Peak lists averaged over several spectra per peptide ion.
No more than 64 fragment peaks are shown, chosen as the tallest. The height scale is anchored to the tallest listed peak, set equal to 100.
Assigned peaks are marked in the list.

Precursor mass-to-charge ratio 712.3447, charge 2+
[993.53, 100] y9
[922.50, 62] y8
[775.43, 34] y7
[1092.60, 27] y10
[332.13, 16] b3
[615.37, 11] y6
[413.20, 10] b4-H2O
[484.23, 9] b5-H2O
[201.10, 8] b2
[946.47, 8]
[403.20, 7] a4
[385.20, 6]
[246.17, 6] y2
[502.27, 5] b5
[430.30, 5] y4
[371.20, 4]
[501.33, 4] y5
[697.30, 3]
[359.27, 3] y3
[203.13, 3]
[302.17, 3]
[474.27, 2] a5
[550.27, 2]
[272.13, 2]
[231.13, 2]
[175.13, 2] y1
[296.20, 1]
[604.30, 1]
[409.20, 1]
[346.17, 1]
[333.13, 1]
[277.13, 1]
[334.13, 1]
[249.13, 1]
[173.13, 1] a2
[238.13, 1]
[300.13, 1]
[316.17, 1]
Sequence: EAMVAFC(+57.02)NAAIAR (99%)
Modified residues: carbamidomethylation on C7; Chemical formula: C60H98N18O18S2; Calculated mass: 1422.6748 Da; Explained intensity: 87%; Cleavages seen: 11 of 12; Protein: Golgin subfamily A member 2 (Golga2, Q62839); Position in protein: 730-742; Taxon: Rattus norvegicus

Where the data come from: Origin (species): Rattus norvegicus. Fragment ions were generated by CID. Fragment m/z values are accurate only to about 0.5.